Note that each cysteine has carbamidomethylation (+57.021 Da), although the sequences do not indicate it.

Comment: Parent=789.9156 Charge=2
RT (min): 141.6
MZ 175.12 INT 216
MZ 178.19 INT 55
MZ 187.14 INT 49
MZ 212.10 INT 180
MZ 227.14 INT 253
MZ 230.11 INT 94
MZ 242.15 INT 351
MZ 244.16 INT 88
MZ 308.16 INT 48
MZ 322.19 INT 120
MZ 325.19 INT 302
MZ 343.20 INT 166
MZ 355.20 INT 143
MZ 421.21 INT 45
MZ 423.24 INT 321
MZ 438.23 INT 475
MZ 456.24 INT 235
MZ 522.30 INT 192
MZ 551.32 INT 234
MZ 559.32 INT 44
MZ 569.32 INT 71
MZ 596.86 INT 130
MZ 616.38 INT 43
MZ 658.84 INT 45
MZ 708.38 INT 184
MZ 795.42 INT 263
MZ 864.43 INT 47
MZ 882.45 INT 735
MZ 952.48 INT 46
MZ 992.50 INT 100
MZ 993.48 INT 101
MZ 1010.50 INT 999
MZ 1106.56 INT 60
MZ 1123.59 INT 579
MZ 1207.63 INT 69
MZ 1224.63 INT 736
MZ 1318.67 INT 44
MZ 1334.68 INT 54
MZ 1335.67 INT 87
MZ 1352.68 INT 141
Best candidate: (+42.01)-ALQTLQSSWVTFR
ID confidence: 99%
PTMs: acetylation on the N-terminus | Molecular formula: C72H111N19O21 | Calculated mass: 1577.8202 Da | Precursor mass error: -2.2 ppm | Explained intensity: 91% | Backbone bonds with an ion: 11 of 12 | Protein: Phosphatidate cytidylyltransferase, mitochondrial (TAMM41, Q96BW9) | Position in protein: 2-14 | Measured neutral mass: 1577.817 Da | Residues the ladder does not order: A1-L2
Ion assignments: 1010.50 y8, 1224.63 y10, 882.45 y7, 1123.59 y9, 438.23 b4-H2O, 242.15 LQ internal, 423.24 y3, 325.19 LQT-H2O internal, 795.42 y6, 227.14 b2, 456.24 b4, 551.32 b5-H2O, 175.12 y1, 522.30 y4, 708.38 y5, 212.10 QT-H2O internal, 343.20 LQT internal, 355.20 b3, 1352.68 y11, 322.19 y2, 993.48 y8-NH3, 992.50 y8-H2O, 230.11 QT internal, 1335.67 y11-NH3, 569.32 b5, 1106.56 y9-NH3, 1334.68 y11-H2O, 864.43 y7-H2O

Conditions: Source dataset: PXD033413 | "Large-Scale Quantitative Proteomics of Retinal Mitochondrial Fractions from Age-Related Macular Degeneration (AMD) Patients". The material is from Homo sapiens. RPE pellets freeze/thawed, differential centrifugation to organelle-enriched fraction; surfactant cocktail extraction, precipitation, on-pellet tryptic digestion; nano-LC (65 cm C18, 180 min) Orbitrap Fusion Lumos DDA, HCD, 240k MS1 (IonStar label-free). The sample: material: retinal pigment epithelium, organelle-enriched fraction; clinical group: early AMD (Minnesota Grading System stage 2). Proteins were subjected to digestion with trypsin. MS/MS acquired on Orbitrap Fusion Lumos.